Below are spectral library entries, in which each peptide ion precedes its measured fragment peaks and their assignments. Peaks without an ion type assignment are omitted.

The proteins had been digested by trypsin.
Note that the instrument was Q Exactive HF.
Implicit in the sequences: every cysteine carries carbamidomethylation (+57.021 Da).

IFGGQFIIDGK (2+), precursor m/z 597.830
peak 86.097 100 (Imm-L/I)
peak 120.081 47 (Imm-F)
peak 233.164 33 (a2)
peak 129.102 13 (y1-H2O)
peak 934.499 11 (y9)
peak 432.245 11 (y4)
peak 319.161 10 (y3)
peak 390.176 10 (internal-FGGQ)
peak 204.134 10 (y2)
peak 261.159 8 (b2)
peak 147.112 8 (y1)
peak 243.109 7 (internal-GGQ)
peak 84.081 7 (Imm-K-NH3)
peak 503.261 6 (b5)
peak 545.328 6 (y5)
peak 692.398 6 (y6)
peak 101.071 5 (Imm-Q)
peak 201.123 5 (internal-ID-CO)
peak 130.086 4 (y1-NH3)
peak 84.045 4 (Imm-Q-NH3)
peak 475.266 4 (a5)
peak 199.180 3 (internal-II-CO)
peak 205.097 3 (internal-FG)
peak 1081.575 3 (y10)
peak 486.232 2 (b5-NH3)
peak 229.118 2 (internal-ID)
peak 227.176 2 (internal-II)
peak 333.153 2 (internal-GQF)
peak 186.087 2 (internal-GQ)
peak 186.124 2 (y2-H2O)
peak 877.473 2 (y8)
peak 650.330 2 (b6)
peak 177.102 2 (internal-FG-CO)
peak 318.180 2 (b3)
peak 301.150 2 (y3-H2O)
Confidence: almost certain

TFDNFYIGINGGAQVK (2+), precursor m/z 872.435
peak 136.075 100 (Imm-Y)
peak 120.081 85 (Imm-F)
peak 221.128 75 (a2)
peak 129.102 61 (y1-H2O)
peak 843.467 59 (y9)
peak 147.112 39 (y1)
peak 559.319 36 (y6)
peak 377.143 34 (internal-FDN)
peak 956.554 32 (y10)
peak 249.123 31 (b2)
peak 130.086 30 (y1-NH3)
peak 673.359 25 (y7)
peak 1119.602 24 (y11)
peak 364.149 15 (b3)
peak 625.263 9 (b5)
peak 374.239 9 (y3)
peak 356.228 9 (y3-H2O)
peak 246.181 9 (y2)
peak 461.167 8 (b4-NH3)
peak 357.213 8 (y3-NH3)
peak 445.277 7 (y4)
peak 186.088 6 (internal-GGA)
Confidence: almost certain

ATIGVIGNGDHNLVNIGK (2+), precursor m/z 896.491
peak 343.197 100 (b4)
peak 204.134 99 (y2)
peak 129.102 77 (y1-H2O)
peak 268.166 61 (b3-H2O)
peak 424.256 57 (b5-H2O)
peak 1237.626 55 (y12)
peak 431.262 51 (y4)
peak 147.113 51 (y1)
peak 325.187 48 (b4-H2O)
peak 1350.711 46 (y13)
peak 317.218 37 (y3)
peak 442.267 36 (b5)
peak 270.180 34 (internal-IGV)
peak 173.092 33 (b2)
peak 130.087 30 (y1-NH3)
peak 894.519 28 (y8)
peak 186.123 23 (y2-H2O)
peak 675.854 23 (y13++)
peak 757.448 21 (y7)
peak 619.317 21 (y12++)
peak 272.160 20 (internal-TIG)
peak 1149.567 20 (b12)
peak 1333.679 18 (y13-NH3)
peak 145.096 15 (a2)
peak 327.202 15 (internal-NLV)
peak 1506.798 14 (y15)
peak 315.204 9 (a4)
peak 1066.555 9 (y10)
peak 155.081 8 (b2-H2O)
peak 1219.622 8 (y12-H2O)
Confidence: almost certain

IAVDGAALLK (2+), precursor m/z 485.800
peak 86.097 100 (Imm-L/I)
peak 72.081 22 (Imm-V)
peak 185.128 16 (b2)
peak 157.133 16 (a2)
peak 147.112 12 (y1)
peak 129.102 10 (y1-H2O)
peak 84.081 8 (Imm-K-NH3)
peak 315.129 6 (internal-DGAA)
peak 130.086 6 (y1-NH3)
peak 260.196 5 (y2)
peak 687.403 5 (y7)
peak 786.471 4 (y8)
peak 572.374 4 (y6)
peak 244.093 2 (internal-DGA)
peak 313.188 2 (internal-GAAL)
peak 373.279 2 (y3)
peak 444.318 2 (y4)
peak 857.506 2 (y9)
peak 200.102 2 (internal-GAA)
peak 286.139 2 (internal-AVD)
peak 242.186 2 (y2-H2O)
peak 527.283 1 (b6)
peak 88.040 1 (Imm-D)
Confidence: almost certain